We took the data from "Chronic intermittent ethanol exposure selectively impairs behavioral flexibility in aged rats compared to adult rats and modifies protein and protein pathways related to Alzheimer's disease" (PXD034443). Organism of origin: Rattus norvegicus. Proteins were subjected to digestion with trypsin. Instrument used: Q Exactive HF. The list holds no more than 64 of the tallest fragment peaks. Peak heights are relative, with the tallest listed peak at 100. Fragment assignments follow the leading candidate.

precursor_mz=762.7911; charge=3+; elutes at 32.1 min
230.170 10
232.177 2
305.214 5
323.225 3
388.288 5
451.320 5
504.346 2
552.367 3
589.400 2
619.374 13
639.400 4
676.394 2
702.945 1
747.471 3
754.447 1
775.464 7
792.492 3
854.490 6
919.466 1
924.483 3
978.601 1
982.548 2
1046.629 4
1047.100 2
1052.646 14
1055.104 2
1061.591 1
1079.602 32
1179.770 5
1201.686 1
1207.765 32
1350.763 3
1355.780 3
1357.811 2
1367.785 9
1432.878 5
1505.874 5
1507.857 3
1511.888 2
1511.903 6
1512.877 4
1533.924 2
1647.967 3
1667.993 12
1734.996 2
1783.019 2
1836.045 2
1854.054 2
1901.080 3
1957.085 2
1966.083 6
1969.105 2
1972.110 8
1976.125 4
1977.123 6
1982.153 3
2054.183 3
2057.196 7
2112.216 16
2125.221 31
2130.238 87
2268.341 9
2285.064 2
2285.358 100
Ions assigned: 451.320 [y(1) +K(+304.21)] | 552.367 [y(2) +T] | 639.400 [y(3) +S] | 854.490 [y(5) +TN] | 982.548 [y(6) +Q] | 1079.602 [y(7) +P] | 1511.903 [y(8) +K(+304.21)] | 1667.993 [y(10) +GV] | 1783.019 [y(11) +D] | 1854.054 [y(12) +A] | 504.346 [b(2) +K(+304.21)A] | 619.374 [b(3) +D] | 676.394 [b(4) +G] | 775.464 [b(5) +V] | 1207.765 [b(6) +K(+304.21)] | 1432.878 [b(8) +PQ] | 1533.924 [b(9) +T] | 1647.967 [b(10) +N] | 1734.996 [b(11) +S] | 1836.045 [b(12) +T] | 1061.591 [y(7)-H2O] | 747.471 [a(5)] | 1179.770 [a(6)] | 589.400 [int GVK(+304.21)] | 305.214 [tag ion]
Match: K(+304.21)ADGVK(+304.21)PQTNSTK(+304.21)
Match confidence: fair, 70%
Could also be: (+304.21)-KADGVK(+304.21)PQTNSTK(+304.21) [speculative, 25%]
Too few site-determining ions to place the modification firmly.
Protein match: Calcium/calmodulin-dependent protein kinase type II subunit beta (Camk2b, P08413); Species: Rattus norvegicus; Precursor neutral mass: 2285.351 Da